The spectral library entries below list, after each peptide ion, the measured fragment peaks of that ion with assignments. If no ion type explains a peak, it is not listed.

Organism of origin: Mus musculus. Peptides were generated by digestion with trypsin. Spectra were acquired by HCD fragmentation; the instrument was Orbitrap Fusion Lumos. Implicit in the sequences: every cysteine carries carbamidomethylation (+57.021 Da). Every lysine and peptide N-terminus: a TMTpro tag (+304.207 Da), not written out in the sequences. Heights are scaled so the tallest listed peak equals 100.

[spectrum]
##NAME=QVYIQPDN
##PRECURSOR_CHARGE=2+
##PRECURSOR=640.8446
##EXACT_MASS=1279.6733
  m/z (Th)  Rel. Int. Annotation
--------------------------------
   101.071          5 Q immonium
   136.076         24 Y immonium
   185.092         20 internal-PD-CO
   213.087         54 internal-PD
   230.077          6     y2-H2O
   231.061          9     y2-NH3
   242.150          6 internal-IQ
   248.088         28         y2
   305.215          6 cleaved tag
   327.130          7     y3-H2O
   328.114         11     y3-NH3
   341.146          3 internal-QPD
   345.141         66         y3
   405.279          9         a1
   433.273         61         b1
   455.189          7     y4-H2O
   504.347         13         a2
   532.342         83         b2
   667.411         18         a3
   695.406        100         b3
   780.495         11         a4
   808.490         42         b4
   908.553          5         a5
   936.549         20         b5
Probability correct: 99%

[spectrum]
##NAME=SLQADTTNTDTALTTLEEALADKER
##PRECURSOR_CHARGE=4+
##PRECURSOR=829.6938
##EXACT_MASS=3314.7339
  m/z (Th)  Rel. Int. Annotation
--------------------------------
   175.119         22         y1
   199.071         20 internal-DT-H2O
   216.099         26 internal-TN
   217.082         25 internal-DT
   305.216         28 cleaved tag
   368.736         19       y3++
   392.247         32         b1
   505.332         65         b2
   553.828         15       y7++
   633.391        100         b3
   682.872         24       y9++
   704.428         45         b4
   736.465         34         y3
   739.415         30      y10++
   789.933         53      y11++
   819.456         91         b5
   840.459         84      y12++
   897.006         64      y13++
   902.487         16     b6-H2O
   920.502         23         b6
   922.530         24         y5
   932.527         37      y14++
   983.046         34      y15++
  1003.542         15     b7-H2O
  1021.547         24         b7
  1040.554         23      y16++
  1106.652         26         y7
  1135.591         20         b8
  1364.737         26         y9
  1578.869         19        y11
  1679.926         23        y12
Probability correct: 99%

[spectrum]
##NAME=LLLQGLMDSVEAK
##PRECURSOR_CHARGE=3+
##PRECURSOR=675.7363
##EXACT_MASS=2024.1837
  m/z (Th)  Rel. Int. Annotation
--------------------------------
   101.071          7 Q immonium
   104.053         15 M immonium
   143.118          8 internal-GL-CO
   159.113         10 internal-SV-CO
   171.113          7 internal-GL
   186.087          9 internal-QG
   187.108          5 internal-SV
   203.067          7 internal-DS
   229.118          5 internal-VE
   242.150          6 internal-LQ
   247.075         10 internal-MD
   299.171          5 internal-LQG
   305.214         26 cleaved tag
   316.096         19 internal-MDS-H2O
   334.107         11 internal-MDS
   390.303          9         a1
   417.178          5 internal-GLMD
   418.298         41         b1
   451.320         87         y1
   522.357         88         y2
   531.383         64         b2
   633.389         23     y3-H2O
   644.466         58         b3
   651.400         83         y3
   750.468         13         y4
   772.525         37         b4
   829.548        100         b5
   837.500         10         y5
   942.633         35         b6
   952.531          8         y6
  1257.724          8     b9-H2O
Probability correct: 99%

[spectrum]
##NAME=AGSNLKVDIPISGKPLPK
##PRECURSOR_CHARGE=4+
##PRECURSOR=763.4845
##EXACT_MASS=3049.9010
  m/z (Th)  Rel. Int. Annotation
--------------------------------
   305.215         28 cleaved tag
   376.252         12         b1
   451.320         25         y1
   548.374        100         y2
   590.374         18       b6++
   624.424          5       y6++
   634.349          9         b4
   639.908          7       b7++
   640.408          9 b7++ isotope
   661.457          6         y3
   667.940          9       y7++
   668.442         11 y7++ isotope
   697.419         62       b8++
   697.921         66 b8++ isotope
   747.431          7         b5
   753.962         25       b9++
   754.464         29 b9++ isotope
   758.511         56         y4
   765.143          6     b14+++
   765.479         15 b14+++ isotope
   773.007         16       y9++
   773.508         26 y9++ isotope
   787.501         17 internal-PISGK
   829.550          7      y10++
   830.050         12 y10++ isotope
  1393.827          7         b8
Probability correct: 99%